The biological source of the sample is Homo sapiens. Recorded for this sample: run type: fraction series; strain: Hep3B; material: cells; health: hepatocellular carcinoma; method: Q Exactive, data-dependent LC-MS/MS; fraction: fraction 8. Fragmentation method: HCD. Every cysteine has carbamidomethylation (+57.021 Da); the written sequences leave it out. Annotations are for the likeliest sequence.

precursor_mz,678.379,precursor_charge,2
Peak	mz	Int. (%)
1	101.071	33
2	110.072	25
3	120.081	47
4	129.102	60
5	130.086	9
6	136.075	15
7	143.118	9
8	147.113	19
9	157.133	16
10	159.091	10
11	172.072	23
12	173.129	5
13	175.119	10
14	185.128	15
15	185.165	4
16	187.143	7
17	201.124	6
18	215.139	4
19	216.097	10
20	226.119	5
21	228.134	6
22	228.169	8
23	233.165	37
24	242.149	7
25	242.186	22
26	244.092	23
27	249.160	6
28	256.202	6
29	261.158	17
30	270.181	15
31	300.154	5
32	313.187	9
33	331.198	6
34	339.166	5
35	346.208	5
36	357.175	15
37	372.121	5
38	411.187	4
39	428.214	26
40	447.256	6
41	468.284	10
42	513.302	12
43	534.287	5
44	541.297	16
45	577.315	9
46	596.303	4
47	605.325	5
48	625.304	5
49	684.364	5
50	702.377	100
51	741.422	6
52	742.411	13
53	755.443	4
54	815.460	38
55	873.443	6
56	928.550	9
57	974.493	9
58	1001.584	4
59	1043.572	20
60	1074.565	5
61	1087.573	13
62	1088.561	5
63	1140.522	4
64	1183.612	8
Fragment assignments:
y8 702.377
y1-H2O 129.102
y9 815.460
immonium Q 101.071
b4 428.214
y11 1043.572
y1 147.113
b5 541.297
a2 157.133
internal-LQN[Deamidated] 357.175
b2 185.128
a5 513.302
y1-NH3 130.086
y10 928.550
y12-H2O++ 577.315
b3 313.187
y2-NH3 201.124
y5 447.256
y6 534.287
y4 346.208
y8-H2O 684.364
y7 605.325
b4-NH3 411.187
Possible sequences:
1. ALQN[Deamidated]IIPASTGAAK - firm
Mods: deamidation on N4
Intensity explained: 50%
Cleavages seen: 10 of 13